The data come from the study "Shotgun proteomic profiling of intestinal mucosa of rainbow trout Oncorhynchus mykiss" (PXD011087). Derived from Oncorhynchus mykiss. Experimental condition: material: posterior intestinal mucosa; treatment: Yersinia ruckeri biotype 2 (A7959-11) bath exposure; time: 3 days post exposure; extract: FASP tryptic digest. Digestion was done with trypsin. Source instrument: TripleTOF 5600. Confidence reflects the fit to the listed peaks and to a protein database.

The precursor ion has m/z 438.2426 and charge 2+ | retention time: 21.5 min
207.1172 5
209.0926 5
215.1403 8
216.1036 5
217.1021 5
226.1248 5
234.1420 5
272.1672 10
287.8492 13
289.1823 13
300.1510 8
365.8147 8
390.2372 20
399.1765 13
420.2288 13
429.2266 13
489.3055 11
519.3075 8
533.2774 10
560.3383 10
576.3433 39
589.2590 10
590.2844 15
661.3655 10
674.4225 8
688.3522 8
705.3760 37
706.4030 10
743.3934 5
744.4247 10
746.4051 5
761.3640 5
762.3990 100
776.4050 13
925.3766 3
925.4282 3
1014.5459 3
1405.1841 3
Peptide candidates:
1) LGESVTAAK: confident, 99%
Calculated mass: 874.4760 Da
Cleavages seen: 6 of 8
Order taken from the database: A7-K9
Labelled peaks:
207.1172 5 ?
209.0926 5 ?
215.1403 8 ?
216.1036 5 ?
217.1021 5 ?
226.1248 5 ?
234.1420 5 ?
272.1672 10 ?
287.8492 13 ?
289.1823 13 y(3)
300.1510 8 b(3)
365.8147 8 ?
390.2372 20 y(4)
399.1765 13 ?
420.2288 13 ?
429.2266 13 ?
489.3055 11 y(5)
519.3075 8 ?
533.2774 10 ?
560.3383 10 ?
576.3433 39 y(6)
589.2590 10 ?
590.2844 15 ?
661.3655 10 ?
674.4225 8 ?
688.3522 8 y(7)-17
705.3760 37 y(7)
706.4030 10 ?
743.3934 5 ?
744.4247 10 ?
746.4051 5 ?
761.3640 5 ?
762.3990 100 y(8)
776.4050 13 ?
925.3766 3 ?
925.4282 3 ?
1014.5459 3 ?
1405.1841 3 ?